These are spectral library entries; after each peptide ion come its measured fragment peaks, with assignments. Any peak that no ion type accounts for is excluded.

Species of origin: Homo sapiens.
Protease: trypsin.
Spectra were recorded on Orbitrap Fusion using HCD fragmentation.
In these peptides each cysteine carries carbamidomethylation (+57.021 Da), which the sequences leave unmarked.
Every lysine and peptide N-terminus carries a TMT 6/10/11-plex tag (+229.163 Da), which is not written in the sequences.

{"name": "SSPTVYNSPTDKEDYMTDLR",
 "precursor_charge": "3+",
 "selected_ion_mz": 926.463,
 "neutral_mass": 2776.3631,
 "ms2": [[288.203,999,"y2"],[1245.591,476,"b18++"],[798.382,242,"y6"],[700.358,232,"y9++"],[990.502,218,"b14++"],[230.170,192,"whole tag"],[920.792,167,"precursor-NH3+++"],[404.234,149,"b2"],[175.119,132,"y1"],[602.335,117,"b4"],[317.202,117,"b1"],[1378.672,105,"b11"],[856.923,95,"y12++"],[864.468,94,"b6"],[1065.541,87,"b8"],[978.510,86,"b7"],[1187.574,82,"y18++"],[920.461,73,"precursor-H2O+++"],[136.076,58,"imm. Y"],[376.239,54,"a2"],[1231.089,51,"y19++"],[1038.992,49,"y15++"],[900.438,48,"y13++"],[913.407,47,"y7"],[1302.124,47,"b19++"],[932.988,46,"b13++"],[1236.585,44,"b18-H2O++"],[271.176,43,"y2-NH3"],[1712.831,40,"y12"],[868.467,37,"b12++"],[1137.555,34,"b16++"],[1037.544,31,"a8"],[1399.701,28,"y9"],[1072.035,27,"b15++"],[915.460,25,"int. PTDKED"],[981.987,25,"b14-NH3++"],[957.456,25,"y14++"],[683.393,21,"b5-H2O"],[158.092,21,"y1-NH3"]]}
Certainty: 0.99

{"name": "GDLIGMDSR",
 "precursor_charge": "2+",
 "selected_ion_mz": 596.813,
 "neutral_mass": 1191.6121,
 "ms2": [[262.151,999,"y2"],[931.477,732,"b7"],[402.219,181,"b2"],[515.303,148,"b3"],[628.387,145,"b4"],[791.409,133,"y7"],[230.170,125,"whole tag"],[685.409,120,"b5"],[175.119,85,"y1"],[816.450,71,"b6"],[587.810,65,"precursor-H2O++"],[245.125,56,"y2-NH3"],[158.092,39,"y1-NH3"],[565.241,37,"y5"],[788.455,34,"a6"],[678.324,30,"y6"],[487.307,27,"a3"],[360.152,26,"y3-NH3"],[600.393,26,"a4"],[287.192,21,"b1"],[104.053,19,"imm. M"],[906.436,18,"y8"],[548.214,18,"y5-NH3"],[112.087,18,"imm. R-NH3"],[304.096,16,"int. GMD"],[244.140,13,"y2-H2O"]]}
Certainty: 0.99

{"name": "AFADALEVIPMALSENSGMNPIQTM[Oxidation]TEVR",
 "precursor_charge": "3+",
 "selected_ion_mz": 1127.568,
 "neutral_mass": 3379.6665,
 "ms2": [[1046.571,999,"b8"],[1159.655,860,"b9"],[947.503,859,"b7"],[705.376,363,"b5"],[1026.556,273,"y9-CH4SO"],[818.462,268,"b6"],[300.137,239,"int. PMA"],[634.341,237,"b4"],[1090.550,223,"y9"],[175.119,159,"y1"],[229.100,124,"int. PM"],[274.187,118,"y2"],[1140.601,109,"y10-CH4SO"],[688.362,85,"y6-CH4SO"],[230.169,85,"whole tag"],[1204.600,79,"y10"],[1530.737,77,"y14-CH4SO 13C"],[752.362,77,"y6"],[880.420,76,"y7"],[403.229,71,"y3"],[413.220,68,"int. IPMA"],[919.509,66,"a7"],[201.105,64,"int. PM-CO"],[1328.659,62,"y12-CH4SO"],[519.314,59,"b3"],[816.421,58,"y7-CH4SO"],[504.278,57,"y4"],[1415.703,52,"y13-CH4SO"],[448.274,49,"b2"],[1392.656,49,"y12"],[1529.744,47,"y14-CH4SO"],[1018.573,44,"a8"],[301.207,43,"b1"]]}
Certainty: 0.90
Competing matches: AFADALEVIPM[Oxidation]ALSENSGMNPIQTMTEVR, probability 0.05

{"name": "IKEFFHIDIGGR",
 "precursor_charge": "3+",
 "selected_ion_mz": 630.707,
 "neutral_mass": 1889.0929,
 "ms2": [[402.246,999,"y4"],[744.935,850,"b8++"],[562.349,285,"b5++"],[230.170,257,"whole tag"],[767.415,224,"y7"],[488.815,220,"b4++"],[517.273,215,"y5"],[415.281,206,"b3++"],[110.071,174,"imm. H"],[625.034,142,"precursor-NH3+++"],[914.486,122,"y8"],[175.119,120,"y1"],[774.931,114,"y11++ 13C"],[774.433,107,"y11++"],[1123.691,106,"b5"],[120.081,100,"imm. F"],[624.701,92,"precursor-H2O+++"],[1061.553,90,"y9"],[384.211,78,"y7++"],[343.253,76,"b1"],[687.423,71,"b7++"],[829.557,61,"b3"],[976.624,58,"b4"],[272.135,54,"y3-NH3"],[315.259,50,"a1"],[289.161,47,"y3"],[158.092,44,"y1-NH3"],[1095.700,43,"a5"]]}
Certainty: 0.99